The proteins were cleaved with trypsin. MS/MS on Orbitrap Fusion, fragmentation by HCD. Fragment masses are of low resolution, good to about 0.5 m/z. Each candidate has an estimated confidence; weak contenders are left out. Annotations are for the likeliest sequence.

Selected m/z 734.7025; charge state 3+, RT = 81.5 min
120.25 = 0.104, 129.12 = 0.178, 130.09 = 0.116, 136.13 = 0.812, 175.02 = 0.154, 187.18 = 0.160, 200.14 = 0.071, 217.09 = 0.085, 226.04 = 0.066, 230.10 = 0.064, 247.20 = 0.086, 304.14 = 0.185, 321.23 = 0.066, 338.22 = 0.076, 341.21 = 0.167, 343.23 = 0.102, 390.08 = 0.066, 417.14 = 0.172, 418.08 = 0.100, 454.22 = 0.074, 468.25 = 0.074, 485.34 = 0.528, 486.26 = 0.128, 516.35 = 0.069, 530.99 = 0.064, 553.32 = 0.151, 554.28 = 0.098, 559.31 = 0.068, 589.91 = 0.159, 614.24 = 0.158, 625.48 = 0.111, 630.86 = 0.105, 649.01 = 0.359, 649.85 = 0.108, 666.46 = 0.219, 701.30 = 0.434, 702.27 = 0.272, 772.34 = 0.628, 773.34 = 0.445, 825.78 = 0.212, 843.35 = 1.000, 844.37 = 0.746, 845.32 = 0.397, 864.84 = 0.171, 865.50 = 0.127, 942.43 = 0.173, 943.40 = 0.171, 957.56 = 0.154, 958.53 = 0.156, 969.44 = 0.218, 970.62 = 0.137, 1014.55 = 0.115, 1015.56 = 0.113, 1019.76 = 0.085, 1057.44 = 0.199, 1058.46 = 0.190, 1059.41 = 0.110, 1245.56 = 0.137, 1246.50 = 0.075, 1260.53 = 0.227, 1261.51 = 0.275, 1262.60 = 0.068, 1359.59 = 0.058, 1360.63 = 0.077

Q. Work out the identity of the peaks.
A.
| m/z | ion |
|---|---|
| 175.02 | y1 |
| 338.22 | y2 |
| 485.34 | y3 |
| 614.24 | y4 |
| 701.30 | y5 |
| 772.34 | y6 |
| 843.35 | y7 |
| 942.43 | y8 |
| 1057.44 | y9 |
| 1245.56 | y11 |
| 129.12 | b2 |
| 957.56 | b9 |
| 1014.55 | b10 |
| 1260.53 | b12 |
| 630.86 | b12++ |
| 1359.59 | b13 |
| 321.23 | y2-NH3 |
| 468.25 | y3-NH3 |
| 136.13 | imm(Y) |
| 486.26 | y3 isotope |
| 1246.50 | y11 isotope |

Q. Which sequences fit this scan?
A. AGYPDKIVIGMDVAASEFYR
Reliability: near certain
Alternative assignments: none close

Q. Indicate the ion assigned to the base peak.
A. m/z 843.35 is y7: the last 7 residues (AASEFYR), charge 1+.

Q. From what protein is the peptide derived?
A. Alpha-enolase (eno1, P08734), residues 234 to 253; it is shared, with other genes numbering 4.